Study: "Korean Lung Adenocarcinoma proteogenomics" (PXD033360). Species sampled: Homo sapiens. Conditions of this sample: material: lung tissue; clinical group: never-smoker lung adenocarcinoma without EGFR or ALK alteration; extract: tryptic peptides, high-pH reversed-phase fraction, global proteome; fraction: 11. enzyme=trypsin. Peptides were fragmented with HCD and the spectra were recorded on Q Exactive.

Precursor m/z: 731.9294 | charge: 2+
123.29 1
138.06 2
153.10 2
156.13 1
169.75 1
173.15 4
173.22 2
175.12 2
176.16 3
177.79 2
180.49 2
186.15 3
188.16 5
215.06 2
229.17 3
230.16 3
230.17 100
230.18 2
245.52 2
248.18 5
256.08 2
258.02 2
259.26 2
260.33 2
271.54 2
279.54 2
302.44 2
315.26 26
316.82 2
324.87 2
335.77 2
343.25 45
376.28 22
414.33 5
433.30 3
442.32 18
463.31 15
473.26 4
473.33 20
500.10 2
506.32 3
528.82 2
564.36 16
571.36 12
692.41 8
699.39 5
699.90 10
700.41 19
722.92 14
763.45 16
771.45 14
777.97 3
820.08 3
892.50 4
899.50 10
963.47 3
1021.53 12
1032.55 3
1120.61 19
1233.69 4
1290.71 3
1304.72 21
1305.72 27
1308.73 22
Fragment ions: tag ion at 230.17, a1 at 315.26, b1 at 343.25, y1 at 376.28, a2 at 414.33, b2 at 442.32, y2 at 463.31, y3 at 564.36, b3 at 571.36, y4 at 692.41, b4 at 700.41, precursor-H2O 2+ at 722.92, y5 at 763.45, b5 at 771.45, y6 at 892.50, b6 at 899.50, y7 at 1021.53, y8 at 1120.61
Peptide call: [+229.1629]-LVEEAQTSK[+229.1629]
Assignment confidence: 0.99
Molecular formula: C58[13C]8H113N13[15N]2O21 | Bonds covered: 8 of 8 | Taxon: Homo sapiens | Measured neutral mass: 1461.844 Da